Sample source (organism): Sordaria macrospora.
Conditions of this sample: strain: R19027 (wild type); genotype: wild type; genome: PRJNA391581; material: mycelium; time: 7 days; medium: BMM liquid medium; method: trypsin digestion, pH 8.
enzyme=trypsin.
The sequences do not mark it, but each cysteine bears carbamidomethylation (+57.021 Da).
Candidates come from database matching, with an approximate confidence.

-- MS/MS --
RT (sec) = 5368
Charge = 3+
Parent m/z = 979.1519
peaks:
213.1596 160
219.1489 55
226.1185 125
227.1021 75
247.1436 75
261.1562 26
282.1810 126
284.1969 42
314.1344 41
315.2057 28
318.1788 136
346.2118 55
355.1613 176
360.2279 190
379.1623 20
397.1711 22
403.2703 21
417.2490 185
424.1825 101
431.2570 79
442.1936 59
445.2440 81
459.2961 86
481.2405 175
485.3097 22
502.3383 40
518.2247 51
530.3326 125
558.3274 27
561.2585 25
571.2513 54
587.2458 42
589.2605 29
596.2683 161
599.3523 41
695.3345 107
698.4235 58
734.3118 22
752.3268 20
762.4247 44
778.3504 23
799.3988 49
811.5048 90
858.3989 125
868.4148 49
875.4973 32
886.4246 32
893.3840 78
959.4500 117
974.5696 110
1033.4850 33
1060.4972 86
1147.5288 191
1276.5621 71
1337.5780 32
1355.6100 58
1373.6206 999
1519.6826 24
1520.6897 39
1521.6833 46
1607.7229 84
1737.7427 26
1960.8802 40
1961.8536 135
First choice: IVFVAPAIYPQESFPESTTYVDYGNK, confident
Modifications: none; Error: +0.4 ppm; Protein's organism: Sordaria macrospora; Residues the ladder does not order: I1-V2, P6-A7, P10-E12, N25-K26
Annotation:
b2: 213.1596
int VF-CO: 219.1489
int PQ: 226.1185
int PE: 227.1021
int VF: 247.1436
y2: 261.1562
int PAI: 282.1810
int PES: 314.1344
y3: 318.1788
int VFV: 346.2118
int PQE: 355.1613
b3: 360.2279
int VFVA: 417.2490
int PQES: 442.1936
int PAIY: 445.2440
b4: 459.2961
y4: 481.2405
a5: 502.3383
int YPQE: 518.2247
b5: 530.3326
int PQESF: 589.2605
y5: 596.2683
y6: 695.3345
b7: 698.4235
y13-NH3^2+: 752.3268
b8: 811.5048
y7: 858.3989
y8: 959.4500
b9: 974.5696
y9: 1060.4972
y10: 1147.5288
y11: 1276.5621
y12-H2O: 1355.6100
y12: 1373.6206
y13: 1520.6897
y13 isotope: 1521.6833
y14: 1607.7229